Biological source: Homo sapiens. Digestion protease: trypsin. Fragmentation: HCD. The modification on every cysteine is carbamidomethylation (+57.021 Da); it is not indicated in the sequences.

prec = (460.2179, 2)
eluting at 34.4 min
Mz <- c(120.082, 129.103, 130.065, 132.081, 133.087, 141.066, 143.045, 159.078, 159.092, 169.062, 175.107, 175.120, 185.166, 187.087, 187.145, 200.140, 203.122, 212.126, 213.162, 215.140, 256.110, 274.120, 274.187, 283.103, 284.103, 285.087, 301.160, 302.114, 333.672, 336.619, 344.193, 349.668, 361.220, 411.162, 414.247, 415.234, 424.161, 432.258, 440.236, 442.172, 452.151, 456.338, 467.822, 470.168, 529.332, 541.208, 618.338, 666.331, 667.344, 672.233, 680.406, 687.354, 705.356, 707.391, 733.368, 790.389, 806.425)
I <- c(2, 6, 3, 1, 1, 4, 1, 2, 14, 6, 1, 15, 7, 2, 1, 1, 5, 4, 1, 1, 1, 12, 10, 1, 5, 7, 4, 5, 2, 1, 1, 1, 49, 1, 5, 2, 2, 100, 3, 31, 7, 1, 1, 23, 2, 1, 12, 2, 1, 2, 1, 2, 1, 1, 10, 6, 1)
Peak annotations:
- 175.120: y1
- 274.187: y2
- 361.220: y3
- 432.258: y4
- 618.338: y5
- 733.368: y6
- 790.389: y7
- 344.193: y3-NH3
- 414.247: y4-H2O
- 415.234: y4-NH3
- 301.160: y5-NH3 2+
- 169.062: b2-H2O
- 470.168: b4-H2O
- 541.208: b5-H2O
- 159.078: a2
- 274.120: N[+0.9840]W-CO internal
- 302.114: N[+0.9840]W internal
- 159.092: immonium W
Proposed peptide: EGN[+0.9840]WASVR
Est. probability: 99%
Mods: deamidation on N3
Monoisotopic mass: 918.4195 Da
Precursor error: +1.8 ppm
Cleavages seen: 7 of 7
Protein: Bcl-2-like protein 2 (BCL2L2, Q92843)
Protein's organism: Homo sapiens
Observed mass: 918.421 Da
Residues the ladder does not order: none